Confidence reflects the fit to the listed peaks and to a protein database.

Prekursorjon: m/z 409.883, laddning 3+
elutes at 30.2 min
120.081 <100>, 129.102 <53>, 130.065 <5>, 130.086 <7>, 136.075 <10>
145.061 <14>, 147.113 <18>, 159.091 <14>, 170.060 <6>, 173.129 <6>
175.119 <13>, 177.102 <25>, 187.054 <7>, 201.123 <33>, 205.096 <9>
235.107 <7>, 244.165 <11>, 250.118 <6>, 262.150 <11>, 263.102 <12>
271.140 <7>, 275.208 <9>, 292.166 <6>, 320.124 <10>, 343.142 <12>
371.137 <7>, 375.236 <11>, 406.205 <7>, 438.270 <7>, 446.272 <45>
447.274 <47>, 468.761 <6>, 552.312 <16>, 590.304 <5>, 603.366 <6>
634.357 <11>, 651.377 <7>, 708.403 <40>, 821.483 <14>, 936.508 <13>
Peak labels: 147.113 y1, 275.208 y2, 438.270 y3, 552.312 y4, 651.377 y5, 708.403 y6, 821.483 y7, 936.508 y8, 468.761 y8 2+, 145.061 b2, 129.102 y1-H2O, 130.086 y1-NH3, 634.357 y5-NH3, 177.102 internal GF-CO, 205.096 internal GF, 235.107 internal FD-CO, 263.102 internal FD, 271.140 internal GVN, 292.166 internal YK, 320.124 internal GFD, 406.205 internal NYK, 120.081 imm. F, 136.075 imm. Y
Proposed peptide: SGFDLGVNYKK
Estimated confidence: 99%
Calculated mass: 1226.6295 Da
Bond coverage: 9 of 10

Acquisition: Digestion of the proteins employed trypsin. Spectra were acquired by HCD fragmentation; the instrument was Q Exactive HF.